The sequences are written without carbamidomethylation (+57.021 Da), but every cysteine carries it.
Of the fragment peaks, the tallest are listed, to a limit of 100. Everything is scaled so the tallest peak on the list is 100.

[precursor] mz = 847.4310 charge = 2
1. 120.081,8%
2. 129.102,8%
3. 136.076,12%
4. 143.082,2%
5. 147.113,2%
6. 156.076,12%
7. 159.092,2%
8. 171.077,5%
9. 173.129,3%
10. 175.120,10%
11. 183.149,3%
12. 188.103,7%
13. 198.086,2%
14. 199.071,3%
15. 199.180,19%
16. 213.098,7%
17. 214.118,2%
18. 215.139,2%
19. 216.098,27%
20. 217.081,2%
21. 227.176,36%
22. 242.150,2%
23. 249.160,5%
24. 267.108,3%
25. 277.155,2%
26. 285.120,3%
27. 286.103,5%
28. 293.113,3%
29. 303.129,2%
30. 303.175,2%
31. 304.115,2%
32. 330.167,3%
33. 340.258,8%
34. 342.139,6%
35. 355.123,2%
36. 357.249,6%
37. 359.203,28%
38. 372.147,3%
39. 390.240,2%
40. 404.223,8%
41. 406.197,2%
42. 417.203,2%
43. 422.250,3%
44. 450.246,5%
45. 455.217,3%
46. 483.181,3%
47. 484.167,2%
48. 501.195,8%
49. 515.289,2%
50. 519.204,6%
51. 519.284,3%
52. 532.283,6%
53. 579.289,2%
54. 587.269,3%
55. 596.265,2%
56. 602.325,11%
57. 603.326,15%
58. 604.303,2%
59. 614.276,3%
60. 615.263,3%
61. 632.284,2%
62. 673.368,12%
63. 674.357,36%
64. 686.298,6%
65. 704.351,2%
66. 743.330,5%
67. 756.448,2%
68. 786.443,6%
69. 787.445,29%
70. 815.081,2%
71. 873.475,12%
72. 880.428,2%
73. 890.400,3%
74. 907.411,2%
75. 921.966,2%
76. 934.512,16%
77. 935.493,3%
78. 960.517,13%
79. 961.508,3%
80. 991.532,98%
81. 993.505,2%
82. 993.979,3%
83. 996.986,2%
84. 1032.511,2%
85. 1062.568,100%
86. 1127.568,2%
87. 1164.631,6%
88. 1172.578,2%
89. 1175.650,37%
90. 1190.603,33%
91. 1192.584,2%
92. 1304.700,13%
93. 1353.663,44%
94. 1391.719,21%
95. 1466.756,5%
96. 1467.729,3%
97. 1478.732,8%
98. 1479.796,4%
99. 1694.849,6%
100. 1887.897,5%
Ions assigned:
* 1062.568 = y10
* 991.532 = y9
* 1175.650 = y11
* 674.357 = y6
* 787.445 = y7
* 216.098 = b2
* 1391.719 = y13
* 934.512 = y8
* 603.326 = y5
* 1304.700 = y12
* 175.120 = y1
* 120.081 = F immonium
* 1478.732 = y14
* 501.195 = b5-H2O
* 404.223 = y3
* 188.103 = a2
* 532.283 = y4
* 686.298 = b7-NH3
* 519.204 = b5
* 743.330 = b8-NH3
* 286.103 = b3-NH3
* 615.263 = b6-NH3
* 285.120 = b3-H2O
* 614.276 = b6-H2O
* 330.167 = internal SEL
* 199.071 = b2-NH3
* 890.400 = b9-NH3
* 372.147 = b4-H2O
* 242.150 = internal LAG
* 303.129 = b3
* 143.082 = internal AA
* 198.086 = b2-H2O
* 217.081 = internal SE
* 907.411 = b9
* 304.115 = internal SSE
* 303.175 = y2
* 632.284 = b6
Candidate: NTSSELAGFIAAQTQR
Est. probability: 99%
Mods: none
Calculated monoisotopic mass: 1692.8431 Da
Error: +2.6 ppm
Protein: Transport protein USO1 (SMACR_09359, A0A8S8ZFR5)
Precursor neutral mass: 1692.847 Da

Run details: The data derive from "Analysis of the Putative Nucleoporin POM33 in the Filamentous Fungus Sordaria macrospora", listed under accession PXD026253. Species of origin: Sordaria macrospora. The proteins underwent trypsin digestion. Instrument of acquisition: Q Exactive HF. Where isotope peaks gave a fragment's charge, it was converted to its singly charged m/z.